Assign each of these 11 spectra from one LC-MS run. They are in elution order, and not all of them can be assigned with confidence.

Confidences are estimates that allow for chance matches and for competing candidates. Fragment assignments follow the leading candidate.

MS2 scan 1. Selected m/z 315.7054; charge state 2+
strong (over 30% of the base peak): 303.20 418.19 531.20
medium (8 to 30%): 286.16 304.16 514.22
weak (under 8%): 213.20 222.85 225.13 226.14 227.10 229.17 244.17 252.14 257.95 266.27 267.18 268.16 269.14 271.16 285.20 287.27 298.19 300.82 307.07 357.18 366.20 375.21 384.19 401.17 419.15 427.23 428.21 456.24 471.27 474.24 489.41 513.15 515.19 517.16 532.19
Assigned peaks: none made
Putative IDs: unassigned

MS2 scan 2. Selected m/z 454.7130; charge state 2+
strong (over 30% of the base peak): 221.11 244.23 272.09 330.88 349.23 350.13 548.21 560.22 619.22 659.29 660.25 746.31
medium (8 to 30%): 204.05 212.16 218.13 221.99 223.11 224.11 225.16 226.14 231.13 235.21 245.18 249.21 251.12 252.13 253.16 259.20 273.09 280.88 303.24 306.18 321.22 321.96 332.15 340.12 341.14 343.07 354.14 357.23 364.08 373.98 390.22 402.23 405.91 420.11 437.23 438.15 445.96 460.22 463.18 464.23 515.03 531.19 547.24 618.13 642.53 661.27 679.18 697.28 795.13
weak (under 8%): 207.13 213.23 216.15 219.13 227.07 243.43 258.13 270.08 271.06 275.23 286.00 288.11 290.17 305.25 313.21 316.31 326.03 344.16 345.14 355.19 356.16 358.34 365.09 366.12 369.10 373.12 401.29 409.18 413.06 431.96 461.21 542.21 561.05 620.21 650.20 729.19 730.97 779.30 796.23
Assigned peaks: none made
Putative IDs: no reliable match

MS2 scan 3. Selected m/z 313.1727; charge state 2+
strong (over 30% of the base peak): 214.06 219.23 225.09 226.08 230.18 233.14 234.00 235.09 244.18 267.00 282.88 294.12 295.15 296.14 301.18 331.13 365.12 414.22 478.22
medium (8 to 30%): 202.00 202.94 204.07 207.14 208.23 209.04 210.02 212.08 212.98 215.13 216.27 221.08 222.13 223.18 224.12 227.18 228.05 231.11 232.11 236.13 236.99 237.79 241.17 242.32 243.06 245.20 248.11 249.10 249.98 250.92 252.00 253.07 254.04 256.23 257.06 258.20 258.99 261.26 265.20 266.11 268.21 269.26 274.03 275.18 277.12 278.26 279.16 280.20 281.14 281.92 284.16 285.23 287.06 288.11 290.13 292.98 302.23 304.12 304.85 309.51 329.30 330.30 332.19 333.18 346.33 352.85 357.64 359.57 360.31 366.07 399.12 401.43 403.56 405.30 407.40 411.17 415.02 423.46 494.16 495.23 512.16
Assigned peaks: none made
Putative IDs: none found

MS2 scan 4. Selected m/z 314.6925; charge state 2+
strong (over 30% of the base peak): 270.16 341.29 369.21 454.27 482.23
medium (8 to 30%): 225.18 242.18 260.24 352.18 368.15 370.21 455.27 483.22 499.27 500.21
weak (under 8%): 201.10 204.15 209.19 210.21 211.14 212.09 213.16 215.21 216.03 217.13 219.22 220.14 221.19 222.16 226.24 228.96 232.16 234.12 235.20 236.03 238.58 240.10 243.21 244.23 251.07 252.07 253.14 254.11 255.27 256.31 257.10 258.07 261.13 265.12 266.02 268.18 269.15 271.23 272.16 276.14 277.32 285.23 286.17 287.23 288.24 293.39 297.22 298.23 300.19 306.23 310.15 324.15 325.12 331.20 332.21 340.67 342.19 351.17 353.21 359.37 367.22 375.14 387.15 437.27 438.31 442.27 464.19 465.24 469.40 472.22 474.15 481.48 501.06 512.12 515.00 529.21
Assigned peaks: none made
Putative IDs: unidentified

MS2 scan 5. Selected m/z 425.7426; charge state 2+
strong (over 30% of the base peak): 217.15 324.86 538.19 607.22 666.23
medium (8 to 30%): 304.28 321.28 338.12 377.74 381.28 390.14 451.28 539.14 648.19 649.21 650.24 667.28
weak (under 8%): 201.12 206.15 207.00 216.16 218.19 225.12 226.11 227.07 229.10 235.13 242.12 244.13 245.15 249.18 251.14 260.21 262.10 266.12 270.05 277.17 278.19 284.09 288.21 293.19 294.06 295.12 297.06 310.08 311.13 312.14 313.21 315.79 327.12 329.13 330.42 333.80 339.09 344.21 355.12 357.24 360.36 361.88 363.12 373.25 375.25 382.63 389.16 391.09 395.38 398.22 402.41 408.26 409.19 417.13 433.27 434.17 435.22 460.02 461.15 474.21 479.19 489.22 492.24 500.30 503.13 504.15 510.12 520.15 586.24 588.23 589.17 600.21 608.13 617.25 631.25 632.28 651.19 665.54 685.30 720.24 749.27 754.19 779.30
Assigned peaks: 338.12: y2, 451.28: y3, 538.19: y4, 666.23: y5, 390.14: y6(2+), 313.21: b3, 649.21: y5-17, 324.86: y5-18(2+), 381.28: y6-18(2+), 648.19: y5-18 or a6, 539.14: y4 isotope, 667.28: y5 isotope
Putative IDs:
1) AIQSIYR	80%

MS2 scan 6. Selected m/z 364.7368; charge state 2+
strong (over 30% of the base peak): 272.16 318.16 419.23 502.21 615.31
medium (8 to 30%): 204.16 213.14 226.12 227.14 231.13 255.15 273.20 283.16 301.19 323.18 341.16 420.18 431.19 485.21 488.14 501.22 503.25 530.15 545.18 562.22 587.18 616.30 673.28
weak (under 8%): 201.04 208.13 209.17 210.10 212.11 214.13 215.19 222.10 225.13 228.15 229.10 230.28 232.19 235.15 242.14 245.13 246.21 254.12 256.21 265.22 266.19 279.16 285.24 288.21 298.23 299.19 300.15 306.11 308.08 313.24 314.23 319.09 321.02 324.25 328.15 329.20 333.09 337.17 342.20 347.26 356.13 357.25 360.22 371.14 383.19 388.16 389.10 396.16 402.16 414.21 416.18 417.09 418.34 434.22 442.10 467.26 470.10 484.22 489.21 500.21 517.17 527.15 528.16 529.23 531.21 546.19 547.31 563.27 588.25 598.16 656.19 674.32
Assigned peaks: 204.16: y2, 318.16: y3, 431.19: y4, 502.21: y5, 615.31: y6, 227.14: b2, 298.23: b3, 485.21: y5-17, 503.25: y5 isotope, 616.30: y6 isotope
Putative IDs:
1) LLALNGK	85%
Calculated monoisotopic mass: 727.4592 Da
Matched intensity: 30%

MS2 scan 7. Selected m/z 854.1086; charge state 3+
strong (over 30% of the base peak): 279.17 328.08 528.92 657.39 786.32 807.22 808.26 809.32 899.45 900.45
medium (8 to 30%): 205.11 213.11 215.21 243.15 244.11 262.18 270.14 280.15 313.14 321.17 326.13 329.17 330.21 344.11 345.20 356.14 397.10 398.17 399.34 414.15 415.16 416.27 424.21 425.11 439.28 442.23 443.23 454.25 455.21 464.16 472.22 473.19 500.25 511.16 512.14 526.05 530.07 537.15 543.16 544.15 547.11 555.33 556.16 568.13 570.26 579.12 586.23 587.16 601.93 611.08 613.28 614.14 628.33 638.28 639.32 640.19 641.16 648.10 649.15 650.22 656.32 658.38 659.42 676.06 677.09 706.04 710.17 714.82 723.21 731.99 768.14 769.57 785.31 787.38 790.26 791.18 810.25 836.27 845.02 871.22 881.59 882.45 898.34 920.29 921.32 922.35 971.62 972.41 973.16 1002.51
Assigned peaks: none made
Putative IDs: none found

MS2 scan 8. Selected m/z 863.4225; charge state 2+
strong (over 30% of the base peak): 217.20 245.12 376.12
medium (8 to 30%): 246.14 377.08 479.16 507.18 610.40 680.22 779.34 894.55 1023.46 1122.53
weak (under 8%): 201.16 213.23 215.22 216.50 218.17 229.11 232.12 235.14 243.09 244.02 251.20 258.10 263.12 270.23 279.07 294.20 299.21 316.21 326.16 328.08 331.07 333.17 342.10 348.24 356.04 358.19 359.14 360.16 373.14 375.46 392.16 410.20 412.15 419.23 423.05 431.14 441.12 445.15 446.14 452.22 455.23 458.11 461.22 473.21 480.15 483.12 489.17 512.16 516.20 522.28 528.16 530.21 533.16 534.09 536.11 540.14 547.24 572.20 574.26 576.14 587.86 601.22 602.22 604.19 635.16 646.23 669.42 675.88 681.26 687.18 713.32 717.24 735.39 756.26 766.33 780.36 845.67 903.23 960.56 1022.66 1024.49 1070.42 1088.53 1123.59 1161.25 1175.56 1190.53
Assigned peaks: none made
Putative IDs: none found

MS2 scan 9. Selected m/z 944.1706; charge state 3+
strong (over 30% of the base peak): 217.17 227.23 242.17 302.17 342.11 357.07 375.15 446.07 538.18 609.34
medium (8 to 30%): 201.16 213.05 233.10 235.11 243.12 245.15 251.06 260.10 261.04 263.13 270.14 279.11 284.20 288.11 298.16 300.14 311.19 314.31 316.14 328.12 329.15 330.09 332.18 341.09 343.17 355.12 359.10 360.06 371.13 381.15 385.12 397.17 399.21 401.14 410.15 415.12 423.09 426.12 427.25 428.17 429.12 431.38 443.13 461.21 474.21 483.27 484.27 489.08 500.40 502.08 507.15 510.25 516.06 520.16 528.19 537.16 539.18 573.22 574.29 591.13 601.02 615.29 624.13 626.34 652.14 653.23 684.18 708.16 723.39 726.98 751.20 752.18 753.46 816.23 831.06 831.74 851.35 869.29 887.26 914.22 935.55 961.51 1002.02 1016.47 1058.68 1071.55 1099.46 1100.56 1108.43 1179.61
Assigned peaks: 284.20: y2, 397.17: y3, 342.11: y6(2+), 753.46: y7, 201.16: b2, 302.17: a3
Putative IDs:
1) EAEGLKPAFM(ox)KGFKDAQNVAITAIHK	40%

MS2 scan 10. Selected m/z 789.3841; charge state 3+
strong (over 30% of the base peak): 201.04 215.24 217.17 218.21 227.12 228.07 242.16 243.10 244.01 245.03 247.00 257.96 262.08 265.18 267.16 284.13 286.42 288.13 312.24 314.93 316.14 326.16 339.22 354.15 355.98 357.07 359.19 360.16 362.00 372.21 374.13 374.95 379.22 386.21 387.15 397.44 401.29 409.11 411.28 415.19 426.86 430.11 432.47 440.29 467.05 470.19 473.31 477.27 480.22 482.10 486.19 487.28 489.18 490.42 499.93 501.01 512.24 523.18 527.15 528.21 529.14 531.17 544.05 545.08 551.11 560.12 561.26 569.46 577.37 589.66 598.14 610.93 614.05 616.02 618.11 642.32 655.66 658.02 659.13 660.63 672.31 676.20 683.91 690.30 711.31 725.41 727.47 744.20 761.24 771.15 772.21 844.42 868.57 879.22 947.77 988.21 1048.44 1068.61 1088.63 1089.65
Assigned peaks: none made
Putative IDs: no reliable match

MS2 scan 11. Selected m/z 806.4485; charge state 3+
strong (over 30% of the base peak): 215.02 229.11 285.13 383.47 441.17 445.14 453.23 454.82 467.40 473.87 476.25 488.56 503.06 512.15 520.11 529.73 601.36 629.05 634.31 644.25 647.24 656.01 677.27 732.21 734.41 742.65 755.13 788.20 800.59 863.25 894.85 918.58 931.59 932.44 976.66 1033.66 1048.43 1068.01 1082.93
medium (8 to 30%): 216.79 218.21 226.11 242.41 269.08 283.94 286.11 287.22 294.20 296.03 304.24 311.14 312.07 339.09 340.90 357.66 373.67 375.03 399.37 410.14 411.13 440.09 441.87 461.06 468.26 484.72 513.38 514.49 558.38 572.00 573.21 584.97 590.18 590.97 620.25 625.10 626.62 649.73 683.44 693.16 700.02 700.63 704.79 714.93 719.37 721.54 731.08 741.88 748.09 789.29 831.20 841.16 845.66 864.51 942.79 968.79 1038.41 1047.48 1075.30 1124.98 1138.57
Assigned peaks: 742.65: y14(2+), 229.11: b2, 520.11: b4, 863.25: b7, 1033.66: b9, 719.37: b13(2+), 755.13: b14(2+), 693.16: y13(2+) or b19(3+), 800.59: p-18(3+)
Putative IDs:
1) VEKYLDDAVLAGYARVSIIHGK	25%
2) AAREEGILGGISSGAAIYAALQVAK isolated at M+1	5%
Another sequence also explains some of the peaks.

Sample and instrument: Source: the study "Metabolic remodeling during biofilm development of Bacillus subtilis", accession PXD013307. Organism of origin: Bacillus subtilis subsp. subtilis NCIB 3610 = ATCC 6051 = DSM 10. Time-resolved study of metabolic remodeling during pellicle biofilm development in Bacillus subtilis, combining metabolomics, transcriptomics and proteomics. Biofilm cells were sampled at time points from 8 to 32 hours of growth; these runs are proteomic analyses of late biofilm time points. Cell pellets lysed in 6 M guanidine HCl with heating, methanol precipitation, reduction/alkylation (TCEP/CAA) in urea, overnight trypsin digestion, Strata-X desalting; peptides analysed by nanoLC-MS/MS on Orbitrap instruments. The digest was prepared with trypsin. The spectra were recorded with HCD fragmentation. Fragment tolerance: 0.5 m/z.